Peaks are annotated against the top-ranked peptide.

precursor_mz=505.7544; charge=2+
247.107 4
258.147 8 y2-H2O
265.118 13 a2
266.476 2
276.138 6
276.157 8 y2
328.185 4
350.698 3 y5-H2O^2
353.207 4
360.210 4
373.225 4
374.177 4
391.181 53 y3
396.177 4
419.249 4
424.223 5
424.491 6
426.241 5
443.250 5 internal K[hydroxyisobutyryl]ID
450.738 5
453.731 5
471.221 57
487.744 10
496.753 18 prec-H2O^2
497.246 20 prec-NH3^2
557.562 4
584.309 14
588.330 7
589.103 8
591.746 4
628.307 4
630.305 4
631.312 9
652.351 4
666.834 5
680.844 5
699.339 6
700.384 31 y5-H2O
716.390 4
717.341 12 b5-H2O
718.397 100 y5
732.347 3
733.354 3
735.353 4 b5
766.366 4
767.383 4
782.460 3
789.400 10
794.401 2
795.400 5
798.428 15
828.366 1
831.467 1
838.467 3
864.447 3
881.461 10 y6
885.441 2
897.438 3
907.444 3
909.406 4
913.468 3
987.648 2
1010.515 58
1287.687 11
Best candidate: EYK[hydroxyisobutyryl]IDEK
Confidence in the match: 0.90
Next best: none found
Molecular formula: C45H71N9O17
Mass error: -2.5 ppm
Bond coverage: 4 of 6
Protein's organism: Mus musculus
Neutral mass: 1009.494 Da

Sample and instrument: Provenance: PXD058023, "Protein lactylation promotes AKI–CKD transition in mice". Sample from Mus musculus. Peptides were produced with trypsin as the protease. Acquisition instrument: timsTOF Pro. The peak lists were processed by MaxQuant, which moves fragments of known charge to their 1+ m/z.